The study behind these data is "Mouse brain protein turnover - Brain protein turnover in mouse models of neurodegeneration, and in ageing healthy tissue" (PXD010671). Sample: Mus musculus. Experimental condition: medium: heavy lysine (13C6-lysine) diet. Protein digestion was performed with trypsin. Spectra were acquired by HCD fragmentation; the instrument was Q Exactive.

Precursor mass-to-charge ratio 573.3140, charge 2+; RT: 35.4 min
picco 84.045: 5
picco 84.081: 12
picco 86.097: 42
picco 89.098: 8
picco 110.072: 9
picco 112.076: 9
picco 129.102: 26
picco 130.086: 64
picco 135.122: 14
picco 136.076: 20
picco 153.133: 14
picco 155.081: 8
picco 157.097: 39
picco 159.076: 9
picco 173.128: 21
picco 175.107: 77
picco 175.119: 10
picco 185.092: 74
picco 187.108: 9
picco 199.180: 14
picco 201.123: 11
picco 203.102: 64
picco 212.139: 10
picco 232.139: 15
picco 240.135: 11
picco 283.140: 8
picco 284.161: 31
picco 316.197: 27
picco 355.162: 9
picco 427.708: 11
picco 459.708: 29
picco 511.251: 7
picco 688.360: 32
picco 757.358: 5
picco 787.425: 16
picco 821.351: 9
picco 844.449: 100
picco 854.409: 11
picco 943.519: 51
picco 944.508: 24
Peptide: TTVGVDGSLYK[+6.0201] 99%
Modified residues: a heavy SILAC label on K11; Monoisotopic mass: 1144.6071 Da; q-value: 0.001; Protein: Hexokinase-1 (Hk1, P17710); Position in protein: 464-474; Taxon: Mus musculus; Residues the ladder does not order: D6-L9
Peak assignments: {"844.45": "y8", "175.11": "a2", "185.09": "b2-H2O", "203.10": "b2", "943.52": "y9", "86.10": "Imm-L/I", "157.10": "internal VG", "688.36": "y6", "284.16": "b3-H2O", "316.20": "y2", "129.10": "internal VG-CO", "173.13": "internal TV-CO", "136.08": "Imm-Y", "787.43": "y7", "153.13": "y1", "135.12": "y1-H2O", "201.12": "internal TV"}